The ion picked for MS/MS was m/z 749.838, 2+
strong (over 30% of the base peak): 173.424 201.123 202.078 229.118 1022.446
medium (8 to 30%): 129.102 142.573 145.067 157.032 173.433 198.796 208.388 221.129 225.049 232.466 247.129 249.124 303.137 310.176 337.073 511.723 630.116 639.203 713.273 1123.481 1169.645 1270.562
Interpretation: VEFTPDQQEDYK (high)
Modifications: none
Formula: C66H95N15O25
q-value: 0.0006
Matched peaks: y2 +YK (310.176), y8 (1022.446), y8 2+ (511.723), y9 +T (1123.481), y10 +F (1270.562), b2 +VE (229.118), y1-H2O (129.102), a2 (201.123), int(FT-CO) (221.129), int(FT) (249.124), int(PDQQED) (713.273)

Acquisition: Salmon, beef fat and beetroot were mixed in 20% steps (21 mixtures), cooked repeatedly in ceramic vessels and the charred foodcrust was sampled after the 1st, 5th and 9th cooking and after 52 days of burial. Proteomics tested how well the recovered proteins reflect the food input. This deposit holds a few food reference runs and a foodcrust run. The peptides come from proteins digested with trypsin. MS/MS on Orbitrap Fusion, fragmentation by HCD.